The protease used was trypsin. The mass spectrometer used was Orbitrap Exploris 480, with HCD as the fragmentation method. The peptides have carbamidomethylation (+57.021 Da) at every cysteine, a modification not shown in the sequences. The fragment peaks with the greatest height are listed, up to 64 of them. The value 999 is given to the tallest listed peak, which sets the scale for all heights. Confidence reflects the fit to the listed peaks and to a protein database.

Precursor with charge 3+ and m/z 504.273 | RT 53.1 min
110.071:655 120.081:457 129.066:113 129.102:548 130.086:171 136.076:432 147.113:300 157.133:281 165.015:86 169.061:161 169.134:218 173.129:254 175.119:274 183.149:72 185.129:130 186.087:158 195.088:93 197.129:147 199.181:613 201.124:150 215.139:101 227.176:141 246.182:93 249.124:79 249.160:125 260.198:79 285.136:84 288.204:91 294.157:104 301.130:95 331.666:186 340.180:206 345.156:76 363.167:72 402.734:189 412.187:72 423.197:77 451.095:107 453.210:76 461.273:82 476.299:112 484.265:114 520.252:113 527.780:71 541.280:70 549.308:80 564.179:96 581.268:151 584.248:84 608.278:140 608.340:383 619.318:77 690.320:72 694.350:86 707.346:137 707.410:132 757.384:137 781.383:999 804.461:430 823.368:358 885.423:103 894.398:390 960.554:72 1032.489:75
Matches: {"GQEVHGVPVFNTVK": "confident, 99%"}
Formula: C68H107N19O20
Bonds covered: 10 of 13
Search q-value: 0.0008
Measured neutral mass: 1509.797 Da
Peptide ends: one end was not made by the enzyme
Residues whose order the peaks leave open: G1-Q2, E3-V4, N11-T12
Assignments:
  110.07 imm(H)
  129.10 y1-H2O
  120.08 imm(F)
  804.46 y7
  608.34 y5
  147.11 y1
  402.73 y7(2+)
  130.09 y1-NH3
  169.06 b2-NH3
  186.09 b2
  608.28 b6
  707.35 b7
  707.41 y6
  294.16 int VHG
  246.18 y2
  461.27 y4
  549.31 y10(2+)
  423.20 int EVHG
  345.16 int FNT-H2O
  363.17 int FNT
  690.32 b7-NH3
  960.55 y9